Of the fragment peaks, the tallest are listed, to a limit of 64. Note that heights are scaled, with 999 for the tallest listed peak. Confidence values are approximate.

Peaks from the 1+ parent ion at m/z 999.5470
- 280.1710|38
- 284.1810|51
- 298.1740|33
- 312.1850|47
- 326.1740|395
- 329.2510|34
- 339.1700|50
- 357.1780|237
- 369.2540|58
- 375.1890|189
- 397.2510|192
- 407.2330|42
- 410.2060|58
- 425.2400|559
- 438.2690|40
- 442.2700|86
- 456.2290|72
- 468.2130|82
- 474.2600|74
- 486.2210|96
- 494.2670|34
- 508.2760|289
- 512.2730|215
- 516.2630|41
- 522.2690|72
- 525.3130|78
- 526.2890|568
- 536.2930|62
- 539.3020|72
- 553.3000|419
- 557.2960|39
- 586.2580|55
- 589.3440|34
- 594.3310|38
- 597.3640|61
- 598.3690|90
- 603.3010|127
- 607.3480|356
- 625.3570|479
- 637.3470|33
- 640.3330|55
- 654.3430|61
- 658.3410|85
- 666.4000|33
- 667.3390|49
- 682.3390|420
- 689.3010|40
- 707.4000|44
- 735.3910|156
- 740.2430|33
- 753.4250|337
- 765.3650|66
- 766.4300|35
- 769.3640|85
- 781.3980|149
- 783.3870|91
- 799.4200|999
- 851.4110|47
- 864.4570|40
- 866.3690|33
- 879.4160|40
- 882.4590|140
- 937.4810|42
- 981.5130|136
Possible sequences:
1. SLPVEVQEV	almost certain
Modifications: none | Monoisotopic mass: 998.5284 Da | Precursor error: +11.3 ppm | Cleavages seen: 7 of 8 | Observed mass: 998.540 Da
Peak assignments:
- 280.1710|38 [?]
- 284.1810|51 [?]
- 298.1740|33 [b3]
- 312.1850|47 [?]
- 326.1740|395 [int(PVE)]
- 329.2510|34 [?]
- 339.1700|50 [?]
- 357.1780|237 [y3-18]
- 369.2540|58 [a4]
- 375.1890|189 [y3]
- 397.2510|192 [b4]
- 407.2330|42 [?]
- 410.2060|58 [?]
- 425.2400|559 [int(PVEV)]
- 438.2690|40 [?]
- 442.2700|86 [?]
- 456.2290|72 [?]
- 468.2130|82 [?]
- 474.2600|74 [y4]
- 486.2210|96 [int(EVQE)]
- 494.2670|34 [?]
- 508.2760|289 [b5-18]
- 512.2730|215 [?]
- 516.2630|41 [?]
- 522.2690|72 [?]
- 525.3130|78 [?]
- 526.2890|568 [b5]
- 536.2930|62 [?]
- 539.3020|72 [?]
- 553.3000|419 [int(PVEVQ)]
- 557.2960|39 [?]
- 586.2580|55 [?]
- 589.3440|34 [?]
- 594.3310|38 [?]
- 597.3640|61 [a6]
- 598.3690|90 [?]
- 603.3010|127 [y5]
- 607.3480|356 [b6-18]
- 625.3570|479 [b6]
- 637.3470|33 [?]
- 640.3330|55 [?]
- 654.3430|61 [?]
- 658.3410|85 [?]
- 666.4000|33 [?]
- 667.3390|49 [?]
- 682.3390|420 [int(PVEVQE)]
- 689.3010|40 [?]
- 707.4000|44 [?]
- 735.3910|156 [?]
- 740.2430|33 [?]
- 753.4250|337 [b7]
- 765.3650|66 [?]
- 766.4300|35 [?]
- 769.3640|85 [?]
- 781.3980|149 [?]
- 783.3870|91 [?]
- 799.4200|999 [y7]
- 851.4110|47 [?]
- 864.4570|40 [b8-18]
- 866.3690|33 [?]
- 879.4160|40 [?]
- 882.4590|140 [b8]
- 937.4810|42 [?]
- 981.5130|136 [prec-18]

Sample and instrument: The sample was taken from Homo sapiens. The workflow contained no protease digestion step. Spectra from timsTOF SCP.